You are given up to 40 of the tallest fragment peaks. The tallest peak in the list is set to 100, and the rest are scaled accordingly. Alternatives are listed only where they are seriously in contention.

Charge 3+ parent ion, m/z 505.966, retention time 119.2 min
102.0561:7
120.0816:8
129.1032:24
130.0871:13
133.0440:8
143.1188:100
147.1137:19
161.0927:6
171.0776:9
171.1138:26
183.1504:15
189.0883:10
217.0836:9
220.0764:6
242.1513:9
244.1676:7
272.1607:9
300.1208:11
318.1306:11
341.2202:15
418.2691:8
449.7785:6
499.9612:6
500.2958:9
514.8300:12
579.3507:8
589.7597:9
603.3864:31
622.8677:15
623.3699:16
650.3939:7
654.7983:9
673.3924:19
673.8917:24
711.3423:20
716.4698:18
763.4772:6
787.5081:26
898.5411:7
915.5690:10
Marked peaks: 102.06 immonium E, 129.10 y1-H2O, 130.09 y1-NH3, 143.12 a2, 147.11 y1, 161.09 internal-TS-CO, 171.08 internal-TS-H2O, 171.11 b2, 189.09 internal-TS, 217.08 internal-SE, 242.15 internal-LQ, 244.17 a3, 272.16 b3, 300.12 internal-TSE-H2O, 318.13 internal-TSE, 418.27 y4, 449.78 y9-NH3++, 499.96 precursor-H2O+++, 500.30 precursor-NH3+++, 514.83 y10++, 579.35 y11++, 603.39 y6, 622.87 y12++, 623.37 y12++ iso1, 673.39 y13++, 673.89 y13++ iso1, 716.47 y7, 787.51 y8, 898.54 y9-NH3, 915.57 y9
ID: GLTSELQALGKTGIK
Conf.: 99%
Modified residues: none
Elemental formula: C66H118N18O22
Calculated mass: 1514.8668 Da
Source protein: 17-beta-hydroxysteroid dehydrogenase 13 (HSD17B13, Q7Z5P4)
Location: 198-212
Precursor neutral mass: 1514.876 Da
Residues the ladder does not order: G1-L2, G10-K11, T12-I14

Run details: The origin of the sample is Homo sapiens. The sample: method: Q Exactive, LC-MS/MS. The peptides come from proteins digested with trypsin. Peptide fragmentation: HCD.